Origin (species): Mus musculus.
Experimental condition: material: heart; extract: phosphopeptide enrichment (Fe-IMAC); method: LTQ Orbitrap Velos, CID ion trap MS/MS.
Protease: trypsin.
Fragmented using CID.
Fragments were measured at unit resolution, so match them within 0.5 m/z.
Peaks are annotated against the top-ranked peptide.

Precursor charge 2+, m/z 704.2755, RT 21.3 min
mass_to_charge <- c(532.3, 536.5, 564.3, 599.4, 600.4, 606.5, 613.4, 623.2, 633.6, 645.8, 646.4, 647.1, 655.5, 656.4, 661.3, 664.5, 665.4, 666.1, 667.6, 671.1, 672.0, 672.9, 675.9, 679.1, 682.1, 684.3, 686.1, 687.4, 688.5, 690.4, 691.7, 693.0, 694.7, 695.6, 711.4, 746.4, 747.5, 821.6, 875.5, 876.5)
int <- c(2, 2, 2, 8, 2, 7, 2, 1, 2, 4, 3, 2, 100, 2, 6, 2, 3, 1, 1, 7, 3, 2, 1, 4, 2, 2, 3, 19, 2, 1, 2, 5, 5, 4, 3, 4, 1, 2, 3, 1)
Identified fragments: 599.4 = y5; 746.4 = y6 +M[+15.9949]; 875.5 = y7 +E; 711.4 = b6-H3PO4; 655.5 = precursor-H3PO4²⁺; 600.4 = y5+i; 747.5 = y6+i; 876.5 = y7+i
Peptide matches: {"AS[+79.9663]T[+79.9663]IEM[+15.9949]PQQAR": 0.90}
Molecular formula: C50H88N16O25P2S | Error: +4.4 ppm | Matched intensity: 54% | Bond coverage: 3 of 10 | Protein match: Phospholamban (Pln, P61014) | Residues: 15-25 | Taxon: Mus musculus